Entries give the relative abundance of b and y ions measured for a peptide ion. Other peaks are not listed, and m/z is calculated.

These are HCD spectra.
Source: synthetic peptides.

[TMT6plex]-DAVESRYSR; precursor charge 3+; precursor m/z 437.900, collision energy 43
175.119 78 y(1)
262.151 18 y(2)
334.677 74 y(5)++
345.197 59 b(1)
416.234 100 b(2)
425.214 38 y(3)
444.243 7 b(6)++
484.251 47 y(8)++
515.303 40 b(3)
644.345 17 b(4)

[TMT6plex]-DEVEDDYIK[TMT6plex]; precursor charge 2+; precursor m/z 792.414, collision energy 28
345.197 44 b(1)
376.276 87 y(1)
474.240 47 b(2)
489.360 20 y(2)
573.308 25 b(3)
652.423 100 y(3)
702.351 23 b(4)
767.450 57 y(4)
817.378 59 b(5)
882.477 17 y(5)
932.405 71 b(6)
1011.520 16 y(6)
1095.468 18 b(7)
1110.588 13 y(7)
1208.552 19 b(8)
1239.631 13 y(8)

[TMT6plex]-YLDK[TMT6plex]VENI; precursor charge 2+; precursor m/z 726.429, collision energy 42
393.234 61 b(1)
489.805 25 b(4)++
506.318 22 b(2)
539.339 7 b(5)++
603.860 26 b(6)++
621.345 100 b(3)
660.882 11 b(7)++
831.514 24 y(5)
946.541 11 y(6)
1059.625 9 y(7)

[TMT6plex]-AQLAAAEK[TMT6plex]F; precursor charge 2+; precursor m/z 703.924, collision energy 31
166.086 3 y(1)
301.207 59 b(1)
429.266 69 b(2)
523.344 57 y(2)
542.350 65 b(3)
613.387 69 b(4)
621.385 83 b(8)++
652.387 33 y(3)
684.424 54 b(5)
723.424 54 y(4)
755.461 40 b(6)
794.461 72 y(5)
865.498 100 y(6)
884.504 54 b(7)
978.582 53 y(7)
1106.641 54 y(8)

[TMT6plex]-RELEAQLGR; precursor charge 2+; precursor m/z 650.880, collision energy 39
175.119 100 y(1)
232.140 12 y(2)
345.224 8 y(3)
379.224 8 b(4)++
386.271 22 b(1)
414.742 10 b(5)++
478.772 57 b(6)++
515.314 7 b(2)
535.314 7 b(7)++
544.320 46 y(5)
563.825 19 b(8)++
673.363 6 y(6)
757.441 24 b(4)
786.447 24 y(7)
828.478 14 b(5)
915.489 31 y(8)
956.536 22 b(6)
1069.620 7 b(7)
1126.642 27 b(8)

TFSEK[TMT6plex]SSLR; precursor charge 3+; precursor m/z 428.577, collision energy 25
175.119 4 y(1)
249.123 7 b(2)
410.266 7 y(5)++
462.267 5 y(4)
474.787 7 y(6)++
518.303 100 y(7)++
591.838 9 y(8)++